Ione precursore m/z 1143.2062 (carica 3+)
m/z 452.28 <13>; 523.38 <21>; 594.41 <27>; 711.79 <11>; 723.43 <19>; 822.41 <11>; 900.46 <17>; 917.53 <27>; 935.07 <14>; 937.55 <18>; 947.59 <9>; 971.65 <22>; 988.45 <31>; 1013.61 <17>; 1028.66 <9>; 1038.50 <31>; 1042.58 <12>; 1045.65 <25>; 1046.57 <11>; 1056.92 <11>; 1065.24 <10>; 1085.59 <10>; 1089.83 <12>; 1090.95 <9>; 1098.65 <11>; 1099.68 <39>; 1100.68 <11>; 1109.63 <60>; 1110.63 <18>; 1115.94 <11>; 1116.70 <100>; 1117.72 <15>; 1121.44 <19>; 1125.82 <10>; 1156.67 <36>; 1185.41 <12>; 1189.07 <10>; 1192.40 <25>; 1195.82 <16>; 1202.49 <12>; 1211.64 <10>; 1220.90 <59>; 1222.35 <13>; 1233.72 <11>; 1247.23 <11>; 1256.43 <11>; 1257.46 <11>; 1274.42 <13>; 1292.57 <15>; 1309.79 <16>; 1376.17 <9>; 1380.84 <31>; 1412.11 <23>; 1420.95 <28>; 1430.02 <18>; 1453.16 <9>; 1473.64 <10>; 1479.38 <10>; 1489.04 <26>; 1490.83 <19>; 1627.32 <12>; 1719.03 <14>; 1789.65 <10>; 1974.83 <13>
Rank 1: [Carbamidomethyl]-GIENVEFAAGAPSLMMGDSLASIATDVEAANYR
Estimated probability: 55%
Not ruled out: GIE[Carbamidomethyl]NVEFAAGAPSLMMGDSLASIATDVEAANYR (5%)
The site of the modification is ambiguous.
Observed mass: 3426.597 Da
Peak assignments (first sequence): 1116.70: b11, 1109.63: y10, 1220.90: y24^2+, 1156.67: y22^2+, 1380.84: y13, 988.45: b9, 1038.50: y9, 1420.95: y28-H2O^2+, 594.41: y5, 917.53: b8, 1489.04: b30^2+, 1192.40: y23^2+, 1045.65: b10, 523.38: y4, 723.43: y6, 1110.63: y10 isotope, 1430.02: y28^2+, 937.55: y8, 900.46: b8-NH3, 1195.82: b24^2+, 1309.79: y12, 1117.72: b11 isotope, 452.28: y3, 1627.32: b32^2+, 822.41: y7, 1256.43: y25^2+, 1098.65: b11-H2O, 1046.57: b10 isotope, 1247.23: y25-H2O^2+, 1479.38: y29^2+, 1211.64: y24-H2O^2+, 1028.66: b10-NH3, 1453.16: b29^2+

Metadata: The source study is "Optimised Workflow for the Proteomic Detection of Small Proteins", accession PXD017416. Sample organism: Bacillus subtilis subsp. subtilis str. 168. Conditions of this sample: strain: 168 trp+; material: cells; extract: trypsin digest; method: LTQ Orbitrap Elite, CID. Cleavage enzyme: trypsin. Spectra were acquired by CID fragmentation. Expect fragment mass errors of up to 0.5 m/z.